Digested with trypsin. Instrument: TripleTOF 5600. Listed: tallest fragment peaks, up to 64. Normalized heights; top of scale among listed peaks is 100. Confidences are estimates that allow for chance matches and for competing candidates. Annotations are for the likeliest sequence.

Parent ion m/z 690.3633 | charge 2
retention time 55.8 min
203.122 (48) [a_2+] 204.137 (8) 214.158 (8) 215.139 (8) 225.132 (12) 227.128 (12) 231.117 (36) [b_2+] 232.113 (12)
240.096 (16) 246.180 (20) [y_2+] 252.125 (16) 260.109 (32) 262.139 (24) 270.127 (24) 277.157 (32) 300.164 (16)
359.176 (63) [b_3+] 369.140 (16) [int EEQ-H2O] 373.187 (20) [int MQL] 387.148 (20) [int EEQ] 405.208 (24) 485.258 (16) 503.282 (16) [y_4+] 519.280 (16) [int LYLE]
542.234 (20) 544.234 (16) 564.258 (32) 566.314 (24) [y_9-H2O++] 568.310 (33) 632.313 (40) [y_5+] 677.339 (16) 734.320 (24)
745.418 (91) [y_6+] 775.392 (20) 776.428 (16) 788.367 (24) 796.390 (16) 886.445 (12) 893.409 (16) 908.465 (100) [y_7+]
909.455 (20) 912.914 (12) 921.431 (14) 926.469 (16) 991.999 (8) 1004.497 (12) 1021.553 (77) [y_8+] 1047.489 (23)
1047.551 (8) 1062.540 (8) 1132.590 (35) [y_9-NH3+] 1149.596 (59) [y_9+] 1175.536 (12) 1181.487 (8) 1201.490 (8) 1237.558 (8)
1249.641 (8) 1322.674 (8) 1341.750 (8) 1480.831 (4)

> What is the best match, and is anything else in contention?
VMQLYLEEQVK
Confidence: secure, 99%

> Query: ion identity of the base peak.
Assignment for m/z 908.465: y_7+, i.e. the last 7 residues (YLEEQVK), charge 1+.

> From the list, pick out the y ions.
y2, y4, y5, y6, y7, y8 and y9.

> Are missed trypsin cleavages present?
No.

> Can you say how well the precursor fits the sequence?
theoretical_mz=690.3656; error=-3.3 ppm.